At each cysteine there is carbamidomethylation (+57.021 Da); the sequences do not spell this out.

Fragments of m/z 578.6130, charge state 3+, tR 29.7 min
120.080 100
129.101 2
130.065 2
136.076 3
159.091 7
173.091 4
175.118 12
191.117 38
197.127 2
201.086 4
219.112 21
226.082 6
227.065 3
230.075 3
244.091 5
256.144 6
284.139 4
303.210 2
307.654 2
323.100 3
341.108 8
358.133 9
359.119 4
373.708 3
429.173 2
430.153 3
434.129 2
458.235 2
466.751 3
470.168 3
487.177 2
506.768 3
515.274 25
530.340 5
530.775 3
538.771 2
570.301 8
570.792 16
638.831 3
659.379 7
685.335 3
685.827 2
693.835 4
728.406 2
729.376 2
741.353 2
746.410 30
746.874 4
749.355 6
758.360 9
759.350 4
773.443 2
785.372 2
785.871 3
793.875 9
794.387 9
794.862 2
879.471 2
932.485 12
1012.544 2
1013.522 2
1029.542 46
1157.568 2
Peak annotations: [(175.118, "y(1) +R"), (303.210, "y(2) +K"), (530.340, "y(4) +NI"), (659.379, "y(5) +E"), (746.410, "y(6) +S"), (373.708, "y(6)^2+"), (932.485, "y(7) +W"), (466.751, "y(7)^2+"), (1029.542, "y(8) +P"), (515.274, "y(8)^2+"), (693.835, "y(11)^2+ +NDQ"), (758.360, "y(12)^2+ +E"), (793.875, "y(13)^2+ +A"), (219.112, "b(2) +FA"), (728.406, "y(6)-H2O"), (729.376, "y(6)-NH3"), (458.235, "y(7)-NH3^2+"), (570.301, "y(9)-H2O^2+"), (570.792, "y(9)-NH3^2+"), (749.355, "y(12)-H2O^2+"), (785.372, "y(13)-NH3^2+"), (191.117, "a(2)"), (173.091, "internal AE-CO"), (201.086, "internal AE"), (226.082, "internal EN-H2O"), (230.075, "internal ND"), (244.091, "internal EN"), (256.144, "internal PW-CO"), (284.139, "internal PW"), (341.108, "internal END-H2O"), (358.133, "internal NDQ"), (359.119, "internal END"), (430.153, "internal AEND"), (487.177, "internal ENDQ"), (120.080, "immonium F"), (159.091, "immonium W"), (785.871, "y(13)-NH3^2+ M+1")]
ID: FAENDQPWSENIKR
P(correct): 99%
Modifications: none; Calculated mass: 1732.8169 Da; Precursor mass error: +0.2 ppm; Explained intensity: 86%; Cleavages seen: 10 of 13; Observed mass: 1732.817 Da

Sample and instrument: This sample is of Caenorhabditis elegans origin. Peptides were generated by digestion with trypsin. Spectra were acquired by HCD fragmentation; the instrument was Orbitrap Exploris 480.